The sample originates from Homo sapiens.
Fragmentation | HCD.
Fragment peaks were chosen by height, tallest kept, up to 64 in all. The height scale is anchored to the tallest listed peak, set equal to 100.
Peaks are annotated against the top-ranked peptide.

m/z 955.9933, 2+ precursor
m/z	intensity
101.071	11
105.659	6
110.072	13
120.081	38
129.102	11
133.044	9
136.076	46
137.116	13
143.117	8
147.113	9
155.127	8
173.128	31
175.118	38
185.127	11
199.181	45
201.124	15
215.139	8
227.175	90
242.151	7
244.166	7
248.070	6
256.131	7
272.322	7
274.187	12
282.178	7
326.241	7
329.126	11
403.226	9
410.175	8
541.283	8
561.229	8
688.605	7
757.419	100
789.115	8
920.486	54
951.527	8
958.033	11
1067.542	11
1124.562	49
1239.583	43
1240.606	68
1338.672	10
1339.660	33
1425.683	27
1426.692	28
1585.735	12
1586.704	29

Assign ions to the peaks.
  175.12 y1+ +R
  274.19 y2+ +V
  403.23 y3+ +E
  757.42 y7+
  920.49 y8+ +Y
  1067.54 y9+ +F
  1124.56 y10+ +G
  1239.58 y11+ +N[Deamidated]
  1338.67 y12+ +V
  1425.68 y13+ +S
  1585.74 y14+ +C[Carbamidomethyl]
  227.18 b2+ +LL
  326.24 b3+ +V
  199.18 a2+
  173.13 internal SI-CO
  201.12 internal SI
  248.07 internal C[Carbamidomethyl]S
  120.08 Imm-F
  133.04 Imm-C(cam)
  136.08 Imm-Y
  1426.69 y13+ 13C

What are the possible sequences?
LLVC[Carbamidomethyl]SVN[Deamidated]GFYPGSIEVR
Reliability: 99%

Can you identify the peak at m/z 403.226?
The identity of the m/z 403.226 peak is y3+: the last 3 residues (EVR), charge 1+.

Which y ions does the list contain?
y1, y2, y3, y7, y8, y9, y10, y11, y12, y13 and y14.

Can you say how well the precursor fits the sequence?
The mass error is +5.9 ppm, as the calculated m/z is 955.9877.

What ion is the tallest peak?
The ion y7+ accounts for m/z 757.419: the last 7 residues (PGSIEVR), charge 1+.